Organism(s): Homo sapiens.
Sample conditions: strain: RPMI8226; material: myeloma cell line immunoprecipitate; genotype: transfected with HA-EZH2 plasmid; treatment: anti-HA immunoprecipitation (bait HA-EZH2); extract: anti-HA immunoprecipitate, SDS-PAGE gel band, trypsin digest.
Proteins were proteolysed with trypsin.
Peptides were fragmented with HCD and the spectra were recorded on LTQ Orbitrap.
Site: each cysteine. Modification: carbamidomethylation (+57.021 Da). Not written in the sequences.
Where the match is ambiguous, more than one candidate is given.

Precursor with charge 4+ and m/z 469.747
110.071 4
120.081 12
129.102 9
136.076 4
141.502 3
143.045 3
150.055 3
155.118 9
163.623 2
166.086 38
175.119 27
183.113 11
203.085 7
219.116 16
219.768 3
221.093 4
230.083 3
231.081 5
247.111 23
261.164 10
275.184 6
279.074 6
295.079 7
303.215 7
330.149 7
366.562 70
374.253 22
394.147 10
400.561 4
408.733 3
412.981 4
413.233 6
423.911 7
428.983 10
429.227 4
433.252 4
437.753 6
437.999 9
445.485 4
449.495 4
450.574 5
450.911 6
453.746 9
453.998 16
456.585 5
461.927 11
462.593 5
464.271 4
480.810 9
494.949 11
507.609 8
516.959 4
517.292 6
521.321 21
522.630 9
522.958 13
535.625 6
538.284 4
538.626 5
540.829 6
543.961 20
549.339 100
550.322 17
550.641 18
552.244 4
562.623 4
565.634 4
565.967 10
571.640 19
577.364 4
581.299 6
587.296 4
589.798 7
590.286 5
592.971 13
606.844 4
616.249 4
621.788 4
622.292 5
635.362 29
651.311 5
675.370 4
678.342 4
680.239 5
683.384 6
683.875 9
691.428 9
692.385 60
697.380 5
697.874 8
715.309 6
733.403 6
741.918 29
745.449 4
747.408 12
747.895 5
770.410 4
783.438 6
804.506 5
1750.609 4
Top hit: VM(+15.99)M(+15.99)VNGDHRIGIFAKR
Conf.: secure, 99%
Mods: oxidation on M2 and oxidation on M3
Chemical formula: C80H134N26O22S2
Theoretical neutral mass: 1874.9607 Da
Matched intensity: 60%
Bonds covered: 14 of 15
Source protein: Histone-lysine N-methyltransferase EZH2 (EZH2, Q15910)
Protein's organism: Homo sapiens
Neutral mass: 1874.959 Da
Order not shown by the fragments: G6-D7
Peak labels:
- Imm-H, 110.071
- Imm-F, 120.081
- y1, 175.119
- b2-CH4SO, 183.113
- a2, 219.116
- b2, 247.111
- y4^2, 261.164
- internal M(+15.99)M(+15.99), 295.079
- y2, 303.215
- b3-CH4SO, 330.149
- y9^3, 366.562
- y3, 374.253
- b3, 394.147
- y11^3, 423.911
- precursor-CH4SO^4, 453.746
- precursor-CH4SO^4 M+1, 453.998
- y12^3, 461.927
- internal HRIG, 464.271
- y8^2, 480.810
- y13^3, 494.949
- y4, 521.321
- y9-NH3^2, 540.829
- y14^3, 543.961
- y9^2, 549.339
- y15^3, 592.971
- b11^2, 621.788
- b11^2 M+1, 622.292
- y11^2, 635.362
- y12-H2O^2, 683.384
- y12-NH3^2, 683.875
- y6, 691.428
- y12^2, 692.385
- b7-CH4SO, 715.309
- y13-NH3^2, 733.403
- y13^2, 741.918
- y7, 804.506